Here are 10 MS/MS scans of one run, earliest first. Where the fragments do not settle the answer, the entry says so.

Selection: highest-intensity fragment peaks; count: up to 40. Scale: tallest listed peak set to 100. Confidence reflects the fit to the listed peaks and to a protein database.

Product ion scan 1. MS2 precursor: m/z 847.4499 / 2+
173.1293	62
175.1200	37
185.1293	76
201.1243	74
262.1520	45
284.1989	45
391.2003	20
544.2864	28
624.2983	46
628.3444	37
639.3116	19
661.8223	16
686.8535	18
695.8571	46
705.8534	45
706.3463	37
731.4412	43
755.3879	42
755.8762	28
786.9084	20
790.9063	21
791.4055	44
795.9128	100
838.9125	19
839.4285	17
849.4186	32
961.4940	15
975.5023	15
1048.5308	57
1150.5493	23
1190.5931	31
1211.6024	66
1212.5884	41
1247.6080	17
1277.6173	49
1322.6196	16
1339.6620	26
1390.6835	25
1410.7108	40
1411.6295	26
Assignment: IAVAQYSDDVK(+14.02)VESR
Estimated probability: 80%
Runners-up: IAVAQYSDDVKVE(+14.02)SR (5%)
Positional isomers that this scan does not fully resolve.
Peak assignments under the best match:
173.1293	62	?
175.1200	37	y1
185.1293	76	b2
201.1243	74	?
262.1520	45	y2
284.1989	45	b3
391.2003	20	y3
544.2864	28	?
624.2983	46	?
628.3444	37	b6-H2O
639.3116	19	?
661.8223	16	y11-NH3^2
686.8535	18	?
695.8571	46	?
705.8534	45	y12^2
706.3463	37	?
731.4412	43	y6
755.3879	42	y13^2
755.8762	28	?
786.9084	20	?
790.9063	21	y14^2
791.4055	44	?
795.9128	100	?
838.9125	19	?
839.4285	17	?
849.4186	32	?
961.4940	15	y8
975.5023	15	?
1048.5308	57	y9
1150.5493	23	?
1190.5931	31	?
1211.6024	66	y10
1212.5884	41	?
1247.6080	17	?
1277.6173	49	?
1322.6196	16	y11-NH3
1339.6620	26	y11
1390.6835	25	?
1410.7108	40	y12
1411.6295	26	?

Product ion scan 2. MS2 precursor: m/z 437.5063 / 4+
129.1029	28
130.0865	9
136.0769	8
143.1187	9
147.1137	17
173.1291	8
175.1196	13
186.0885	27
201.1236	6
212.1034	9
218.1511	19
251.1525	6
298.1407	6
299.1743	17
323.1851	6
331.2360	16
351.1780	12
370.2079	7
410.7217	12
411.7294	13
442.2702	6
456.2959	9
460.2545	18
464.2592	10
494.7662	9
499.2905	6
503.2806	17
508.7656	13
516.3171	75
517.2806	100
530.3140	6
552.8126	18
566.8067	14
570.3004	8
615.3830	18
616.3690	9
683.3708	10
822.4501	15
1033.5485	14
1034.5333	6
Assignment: GGVHLTK(+14.02)DPNVVGQLAK
Estimated probability: 65%
Runners-up: GGVHLTKD(+14.02)PNVVGQLAK (20%)
Positional isomers that this scan does not fully resolve.
Peak assignments under the best match:
129.1029	28	y1-H2O
130.0865	9	y1-NH3
136.0769	8	?
143.1187	9	?
147.1137	17	y1
173.1291	8	?
175.1196	13	?
186.0885	27	internal-GQ
201.1236	6	y2-NH3
212.1034	9	internal-PN
218.1511	19	y2
251.1525	6	internal-HL
298.1407	6	?
299.1743	17	internal-GQL
323.1851	6	a4
331.2360	16	y3
351.1780	12	b4
370.2079	7	internal-NVVG
410.7217	12	?
411.7294	13	b8^2
442.2702	6	y4-NH3
456.2959	9	?
460.2545	18	b9^2
464.2592	10	b5
494.7662	9	?
499.2905	6	y5-NH3
503.2806	17	?
508.7656	13	b10-NH3^2
516.3171	75	y5
517.2806	100	b10^2
530.3140	6	?
552.8126	18	?
566.8067	14	b11^2
570.3004	8	?
615.3830	18	y6
616.3690	9	?
683.3708	10	?
822.4501	15	b8
1033.5485	14	b10
1034.5333	6	?

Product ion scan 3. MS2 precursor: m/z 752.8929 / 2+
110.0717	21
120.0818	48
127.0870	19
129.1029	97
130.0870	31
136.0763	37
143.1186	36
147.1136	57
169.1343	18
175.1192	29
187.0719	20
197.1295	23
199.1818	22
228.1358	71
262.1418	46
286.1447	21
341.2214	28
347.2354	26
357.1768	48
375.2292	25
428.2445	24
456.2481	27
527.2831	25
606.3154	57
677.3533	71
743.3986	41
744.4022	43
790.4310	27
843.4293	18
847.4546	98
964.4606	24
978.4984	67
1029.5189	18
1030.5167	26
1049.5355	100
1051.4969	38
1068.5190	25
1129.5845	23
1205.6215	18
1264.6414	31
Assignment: none found

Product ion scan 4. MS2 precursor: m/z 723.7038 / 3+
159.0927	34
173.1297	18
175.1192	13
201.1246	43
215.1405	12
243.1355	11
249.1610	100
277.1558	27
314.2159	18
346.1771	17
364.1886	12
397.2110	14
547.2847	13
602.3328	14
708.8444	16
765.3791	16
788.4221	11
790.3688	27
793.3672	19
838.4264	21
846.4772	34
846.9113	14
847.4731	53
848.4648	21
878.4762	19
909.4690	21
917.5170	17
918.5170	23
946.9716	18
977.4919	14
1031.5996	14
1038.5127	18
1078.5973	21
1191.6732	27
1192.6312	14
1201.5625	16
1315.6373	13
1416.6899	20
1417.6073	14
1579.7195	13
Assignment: no confident match

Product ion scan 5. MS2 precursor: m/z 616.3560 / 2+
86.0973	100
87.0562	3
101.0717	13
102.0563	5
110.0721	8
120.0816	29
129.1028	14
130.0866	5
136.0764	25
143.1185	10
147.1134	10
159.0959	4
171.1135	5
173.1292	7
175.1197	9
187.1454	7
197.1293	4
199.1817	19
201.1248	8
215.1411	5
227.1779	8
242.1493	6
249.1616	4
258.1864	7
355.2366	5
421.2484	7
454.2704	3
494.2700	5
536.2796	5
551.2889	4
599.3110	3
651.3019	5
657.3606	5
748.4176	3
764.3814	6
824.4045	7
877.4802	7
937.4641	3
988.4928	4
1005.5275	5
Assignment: no peptide assigned

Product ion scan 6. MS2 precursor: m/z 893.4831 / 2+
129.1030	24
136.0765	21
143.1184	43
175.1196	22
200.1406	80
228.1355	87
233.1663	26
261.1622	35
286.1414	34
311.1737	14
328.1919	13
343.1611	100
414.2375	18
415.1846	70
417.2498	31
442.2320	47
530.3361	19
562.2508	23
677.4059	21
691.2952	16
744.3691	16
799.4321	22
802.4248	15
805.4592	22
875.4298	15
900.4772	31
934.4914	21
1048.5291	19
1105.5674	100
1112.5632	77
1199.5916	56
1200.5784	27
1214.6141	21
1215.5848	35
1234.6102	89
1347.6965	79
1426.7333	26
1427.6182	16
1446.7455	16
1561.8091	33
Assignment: IFVGGLSPDTPEEK(+27.99)IR
Estimated probability: 40%
Peak assignments:
129.1030	24	?
136.0765	21	?
143.1184	43	?
175.1196	22	y1
200.1406	80	?
228.1355	87	internal-GGL
233.1663	26	a2
261.1622	35	b2
286.1414	34	?
311.1737	14	?
328.1919	13	?
343.1611	100	?
414.2375	18	?
415.1846	70	internal-EEK(+27.99)
417.2498	31	b4
442.2320	47	?
530.3361	19	?
562.2508	23	?
677.4059	21	?
691.2952	16	?
744.3691	16	?
799.4321	22	y6
802.4248	15	?
805.4592	22	?
875.4298	15	?
900.4772	31	y7
934.4914	21	?
1048.5291	19	?
1105.5674	100	?
1112.5632	77	y9
1199.5916	56	y10
1200.5784	27	?
1214.6141	21	?
1215.5848	35	?
1234.6102	89	?
1347.6965	79	?
1426.7333	26	y13
1427.6182	16	?
1446.7455	16	?
1561.8091	33	?

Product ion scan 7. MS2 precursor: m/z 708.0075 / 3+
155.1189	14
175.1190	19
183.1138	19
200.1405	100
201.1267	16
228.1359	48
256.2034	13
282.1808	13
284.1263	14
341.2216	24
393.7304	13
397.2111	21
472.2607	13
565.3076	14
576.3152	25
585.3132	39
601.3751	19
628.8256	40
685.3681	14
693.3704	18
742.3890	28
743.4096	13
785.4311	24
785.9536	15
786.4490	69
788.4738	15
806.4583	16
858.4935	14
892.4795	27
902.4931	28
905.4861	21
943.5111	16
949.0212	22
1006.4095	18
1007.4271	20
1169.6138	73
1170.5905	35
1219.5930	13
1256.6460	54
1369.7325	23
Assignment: not identified

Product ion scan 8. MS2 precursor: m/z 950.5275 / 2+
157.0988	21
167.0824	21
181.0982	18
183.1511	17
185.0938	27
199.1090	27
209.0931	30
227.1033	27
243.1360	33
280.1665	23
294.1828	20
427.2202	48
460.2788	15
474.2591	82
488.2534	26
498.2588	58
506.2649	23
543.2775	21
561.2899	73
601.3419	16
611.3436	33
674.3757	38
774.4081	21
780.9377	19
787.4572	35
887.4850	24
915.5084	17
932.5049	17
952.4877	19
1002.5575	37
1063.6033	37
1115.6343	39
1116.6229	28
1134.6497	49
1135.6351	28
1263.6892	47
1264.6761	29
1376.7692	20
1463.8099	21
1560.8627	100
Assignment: unassigned

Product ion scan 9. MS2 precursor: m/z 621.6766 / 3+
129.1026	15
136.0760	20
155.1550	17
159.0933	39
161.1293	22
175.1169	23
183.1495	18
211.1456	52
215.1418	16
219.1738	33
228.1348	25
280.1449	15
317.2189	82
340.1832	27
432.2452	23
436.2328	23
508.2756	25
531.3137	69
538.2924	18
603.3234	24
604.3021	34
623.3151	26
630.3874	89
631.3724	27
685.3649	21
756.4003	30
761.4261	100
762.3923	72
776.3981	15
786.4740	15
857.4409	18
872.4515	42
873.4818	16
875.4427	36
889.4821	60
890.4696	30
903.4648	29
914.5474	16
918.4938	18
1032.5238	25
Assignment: no confident match

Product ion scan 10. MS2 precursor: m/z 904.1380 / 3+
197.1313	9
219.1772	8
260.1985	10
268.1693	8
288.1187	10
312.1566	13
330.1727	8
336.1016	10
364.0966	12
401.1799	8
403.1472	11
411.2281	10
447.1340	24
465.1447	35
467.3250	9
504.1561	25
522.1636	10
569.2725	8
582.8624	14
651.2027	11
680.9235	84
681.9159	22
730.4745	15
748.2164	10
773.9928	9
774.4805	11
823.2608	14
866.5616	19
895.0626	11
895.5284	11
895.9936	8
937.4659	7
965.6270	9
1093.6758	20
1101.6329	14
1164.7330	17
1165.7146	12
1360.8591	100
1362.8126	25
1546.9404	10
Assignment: C(+39.99)GYTGEDGVEISVPVAGAVHLATAILK
Estimated probability: 40%
Peak assignments:
197.1313	9	internal-VP
219.1772	8	?
260.1985	10	y2
268.1693	8	internal-PVA
288.1187	10	internal-TGE
312.1566	13	?
330.1727	8	?
336.1016	10	a3
364.0966	12	b3
401.1799	8	?
403.1472	11	internal-TGED
411.2281	10	?
447.1340	24	b4-H2O
465.1447	35	b4
467.3250	9	?
504.1561	25	b5-H2O
522.1636	10	b5
569.2725	8	?
582.8624	14	y12^2
651.2027	11	b6
680.9235	84	y14^2
681.9159	22	?
730.4745	15	?
748.2164	10	b7-H2O
773.9928	9	?
774.4805	11	?
823.2608	14	b8
866.5616	19	y8
895.0626	11	?
895.5284	11	?
895.9936	8	?
937.4659	7	?
965.6270	9	y9
1093.6758	20	y11
1101.6329	14	?
1164.7330	17	y12
1165.7146	12	?
1360.8591	100	y14
1362.8126	25	?
1546.9404	10	y16

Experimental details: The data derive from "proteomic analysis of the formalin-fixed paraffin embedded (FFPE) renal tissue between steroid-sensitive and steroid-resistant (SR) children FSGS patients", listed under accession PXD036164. This sample is of Homo sapiens origin. Pediatric focal segmental glomerulosclerosis patients were compared by steroid response to find proteins and pathways linked to steroid resistance. Formalin-fixed paraffin-embedded renal biopsies from steroid-sensitive and steroid-resistant patients were profiled by label-free LC-MS/MS proteomics. Recorded for this sample: material: kidney biopsy, formalin-fixed paraffin-embedded; clinical group: focal segmental glomerulosclerosis (children). Enzyme used for proteolysis: trypsin. The mass spectrometer used was Q Exactive HF, with HCD as the fragmentation method.